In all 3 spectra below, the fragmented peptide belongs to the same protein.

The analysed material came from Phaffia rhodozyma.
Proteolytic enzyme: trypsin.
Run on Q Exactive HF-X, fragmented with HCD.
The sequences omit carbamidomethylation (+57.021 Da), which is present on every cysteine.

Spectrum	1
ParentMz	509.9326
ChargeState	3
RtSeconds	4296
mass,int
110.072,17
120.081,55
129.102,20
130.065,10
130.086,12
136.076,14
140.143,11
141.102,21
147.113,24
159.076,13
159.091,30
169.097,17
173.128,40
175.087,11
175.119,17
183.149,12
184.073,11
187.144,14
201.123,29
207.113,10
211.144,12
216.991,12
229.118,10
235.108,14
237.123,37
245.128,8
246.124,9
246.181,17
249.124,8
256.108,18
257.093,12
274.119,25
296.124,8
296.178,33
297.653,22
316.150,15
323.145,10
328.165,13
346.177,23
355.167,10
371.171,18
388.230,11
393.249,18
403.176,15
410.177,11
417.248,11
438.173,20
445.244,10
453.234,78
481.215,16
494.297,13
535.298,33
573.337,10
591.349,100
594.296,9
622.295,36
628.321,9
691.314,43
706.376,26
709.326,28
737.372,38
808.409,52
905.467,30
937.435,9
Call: DANHAISLDPTFVK
Posterior probability: 99%
Fragment assignments:
| m/z | ion |
|---|---|
| 110.072 | immonium H |
| 120.081 | immonium F |
| 129.102 | y1-H2O |
| 130.086 | y1-NH3 |
| 147.113 | y1 |
| 159.076 | a2 |
| 246.181 | y2 |
| 296.178 | y5^2+ |
| 316.150 | internal SLD |
| 323.145 | internal ANH |
| 328.165 | internal PTF-H2O |
| 346.177 | internal PTF |
| 355.167 | b7^2+ |
| 393.249 | y3 |
| 410.177 | a4 |
| 438.173 | b4 |
| 445.244 | internal PTFV |
| 494.297 | y4 |
| 573.337 | y5-H2O |
| 591.349 | y5 |
| 594.296 | a6 |
| 622.295 | b6 |
| 691.314 | b7-H2O |
| 706.376 | y6 |
| 709.326 | b7 |
| 937.435 | b9 |

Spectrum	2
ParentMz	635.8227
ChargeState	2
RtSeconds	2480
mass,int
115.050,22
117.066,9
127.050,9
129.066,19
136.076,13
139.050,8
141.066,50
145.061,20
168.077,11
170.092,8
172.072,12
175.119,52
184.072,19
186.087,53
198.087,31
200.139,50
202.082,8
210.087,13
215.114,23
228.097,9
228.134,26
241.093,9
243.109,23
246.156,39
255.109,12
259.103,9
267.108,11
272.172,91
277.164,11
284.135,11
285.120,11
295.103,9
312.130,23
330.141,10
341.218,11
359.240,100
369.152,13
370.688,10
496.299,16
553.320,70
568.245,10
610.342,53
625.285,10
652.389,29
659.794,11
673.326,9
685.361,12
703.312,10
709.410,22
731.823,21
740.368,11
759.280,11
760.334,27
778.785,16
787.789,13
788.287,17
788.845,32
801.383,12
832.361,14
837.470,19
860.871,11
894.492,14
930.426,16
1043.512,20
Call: NILEQAQSDPR
Posterior probability: 99%
Fragment assignments:
| m/z | ion |
|---|---|
| 175.119 | y1 |
| 200.139 | a2 |
| 228.134 | b2 |
| 272.172 | y2 |
| 341.218 | b3 |
| 673.326 | y6 |
| 801.383 | y7 |
| 930.426 | y8 |
| 1043.512 | y9 |

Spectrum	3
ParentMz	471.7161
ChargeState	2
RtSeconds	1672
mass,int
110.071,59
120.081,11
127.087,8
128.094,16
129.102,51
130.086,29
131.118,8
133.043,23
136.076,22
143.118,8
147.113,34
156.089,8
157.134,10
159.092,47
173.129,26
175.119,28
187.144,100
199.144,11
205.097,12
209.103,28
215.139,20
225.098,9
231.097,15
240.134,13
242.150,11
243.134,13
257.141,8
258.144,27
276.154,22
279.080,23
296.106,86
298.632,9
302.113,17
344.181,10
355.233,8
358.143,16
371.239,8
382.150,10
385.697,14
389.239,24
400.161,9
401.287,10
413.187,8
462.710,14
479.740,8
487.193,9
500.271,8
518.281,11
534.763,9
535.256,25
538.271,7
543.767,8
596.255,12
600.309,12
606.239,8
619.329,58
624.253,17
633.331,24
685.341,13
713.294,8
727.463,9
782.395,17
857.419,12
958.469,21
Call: CYTELEK
Posterior probability: 99%
Fragment assignments:
| m/z | ion |
|---|---|
| 129.102 | y1-H2O |
| 130.086 | y1-NH3 |
| 133.043 | a1 |
| 136.076 | immonium Y |
| 147.113 | y1 |
| 258.144 | y2-H2O |
| 276.154 | y2 |
| 296.106 | a2 |
| 344.181 | internal TEL |
| 389.239 | y3 |
| 462.710 | parent-H2O^2+ |
| 500.271 | y4-H2O |
| 518.281 | y4 |
| 619.329 | y5 |
| 782.395 | y6 |

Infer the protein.
Molecular co-chaperone STI1 (A0A0F7SZ19).

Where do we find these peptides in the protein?
DANHAISLDPTFVK (449-462), CYTELEK (507-513), NILEQAQSDPR (544-554).

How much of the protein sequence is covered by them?
32 out of 583 residues (5%).